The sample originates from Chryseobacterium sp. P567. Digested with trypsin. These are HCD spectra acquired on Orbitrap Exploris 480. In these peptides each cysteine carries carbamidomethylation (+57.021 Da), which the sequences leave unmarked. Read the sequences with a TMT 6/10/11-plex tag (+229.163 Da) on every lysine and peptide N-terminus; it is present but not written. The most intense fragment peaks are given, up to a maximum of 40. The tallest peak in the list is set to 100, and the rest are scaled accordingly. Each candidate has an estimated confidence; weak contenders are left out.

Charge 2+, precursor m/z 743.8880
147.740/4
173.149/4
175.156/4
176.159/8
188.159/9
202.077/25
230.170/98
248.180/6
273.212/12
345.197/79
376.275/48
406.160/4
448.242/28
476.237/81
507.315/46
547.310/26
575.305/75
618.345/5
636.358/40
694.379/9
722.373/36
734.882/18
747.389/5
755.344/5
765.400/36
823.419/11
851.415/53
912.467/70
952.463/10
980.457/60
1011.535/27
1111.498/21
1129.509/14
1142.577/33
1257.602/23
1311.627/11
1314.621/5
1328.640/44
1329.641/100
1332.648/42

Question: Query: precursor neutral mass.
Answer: Mass (neutral) 1485.761 Da, computed as (m/z − 1.00728) × 2.

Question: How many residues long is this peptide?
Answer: Residues: 8.

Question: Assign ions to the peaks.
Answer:
- y1, 376.275
- y2, 507.315
- y3, 636.358
- y4, 765.400
- y5, 912.467
- y6, 1011.535
- y7, 1142.577
- b1, 345.197
- b2, 476.237
- b3, 575.305
- b4, 722.373
- b5, 851.415
- b6, 980.457
- b7, 1111.498
- y3-H2O, 618.345
- y4-H2O, 747.389
- a2, 448.242
- a3, 547.310
- a4, 694.379
- a5, 823.419
- a6, 952.463
- precursor-H2O^2+, 734.882
- internal FEE, 406.160
- whole tag, 230.170

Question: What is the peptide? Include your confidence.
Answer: DMVFEEMK [very strong]

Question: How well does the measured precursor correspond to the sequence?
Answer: The m/z should be 743.8879 in theory, so the error is +0.1 ppm.

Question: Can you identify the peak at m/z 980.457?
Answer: Assignment for m/z 980.457: b6, i.e. the first 6 residues (DMVFEE), charge 1+.

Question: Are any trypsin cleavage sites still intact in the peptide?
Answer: Zero.

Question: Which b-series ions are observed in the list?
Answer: b1, b2, b3, b4, b5, b6 and b7.